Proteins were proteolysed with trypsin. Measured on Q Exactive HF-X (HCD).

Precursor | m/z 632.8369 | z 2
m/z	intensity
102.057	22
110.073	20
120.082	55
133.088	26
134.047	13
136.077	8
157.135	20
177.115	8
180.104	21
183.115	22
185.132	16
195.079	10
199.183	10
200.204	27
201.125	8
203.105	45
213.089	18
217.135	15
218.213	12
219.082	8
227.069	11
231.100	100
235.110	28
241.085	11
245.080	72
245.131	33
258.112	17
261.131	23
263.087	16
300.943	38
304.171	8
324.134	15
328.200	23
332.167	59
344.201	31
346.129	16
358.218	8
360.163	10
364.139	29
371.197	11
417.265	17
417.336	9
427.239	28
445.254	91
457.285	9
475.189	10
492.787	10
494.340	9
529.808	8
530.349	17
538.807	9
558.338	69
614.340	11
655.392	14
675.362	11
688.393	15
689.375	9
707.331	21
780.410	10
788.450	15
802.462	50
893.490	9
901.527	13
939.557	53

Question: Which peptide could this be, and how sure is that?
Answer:
#1 IM(ox)ALLPFVTED (99%)

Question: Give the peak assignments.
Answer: y1 (134.047) | y2 (263.087) | y3 (364.139) | y6 (707.331) | b2 (261.131) | b3 (332.167) | b4 (445.254) | b5 (558.338) | b6 (655.392) | b7 (802.462) | b8 (901.527) | y2-H2O (245.080) | y3-H2O (346.129) | b4-H2O (427.239) | b5-CH4SO (494.340) | a3 (304.171) | internal-PFV (344.201) | internal-LPF (358.218) | internal-LPFV (457.285) | immonium E (102.057) | immonium F (120.082)

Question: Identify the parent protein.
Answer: Small ribosomal subunit protein bS18 (rpsR, A0AB35G135, Leuconostoc gelidum), residues 84 to 94 (shared; other genes: 1).

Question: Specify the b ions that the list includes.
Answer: b2, b3, b4, b5, b6, b7 and b8.